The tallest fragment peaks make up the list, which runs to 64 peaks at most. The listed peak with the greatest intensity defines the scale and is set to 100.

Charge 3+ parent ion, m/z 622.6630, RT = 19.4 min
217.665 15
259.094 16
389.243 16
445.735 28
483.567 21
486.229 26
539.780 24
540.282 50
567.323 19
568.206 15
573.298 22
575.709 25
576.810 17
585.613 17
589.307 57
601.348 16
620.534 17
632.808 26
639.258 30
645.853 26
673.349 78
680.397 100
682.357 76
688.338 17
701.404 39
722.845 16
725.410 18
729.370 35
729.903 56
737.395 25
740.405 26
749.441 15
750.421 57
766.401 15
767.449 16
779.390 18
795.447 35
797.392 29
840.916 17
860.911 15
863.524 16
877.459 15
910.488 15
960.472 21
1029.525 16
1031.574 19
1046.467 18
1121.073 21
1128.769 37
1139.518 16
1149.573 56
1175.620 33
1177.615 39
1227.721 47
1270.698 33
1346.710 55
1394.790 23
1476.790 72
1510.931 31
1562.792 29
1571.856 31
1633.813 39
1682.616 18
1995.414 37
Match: STKLHLPADDVVSIIEE - 0.90
Molecular formula: C82H136N20O29 | Explained intensity: 35% | Cleavages seen: 7 of 16 | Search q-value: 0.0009 | From protein: Neurosecretory protein VGF (Vgf, Q0VGU4) | Organism: Mus musculus
Identified fragments: 259.09: y2-H2O | 539.78: b10(2+) | 567.32: b5 | 589.31: b11(2+) | 673.35: b13-H2O(2+) | 680.40: b6 | 682.36: b13(2+) | 729.90: b14-H2O(2+) | 766.40: y14-H2O(2+) | 795.45: b15(2+) | 1177.62: b11 | 1346.71: b13-NH3 | 1476.79: b14 | 1571.86: b15-H2O

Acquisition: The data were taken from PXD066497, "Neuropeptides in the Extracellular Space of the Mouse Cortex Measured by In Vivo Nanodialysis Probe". Sample from Mus musculus. The peptides under study were measured in the absence of a protease digestion step. Acquisition was done on timsTOF Pro.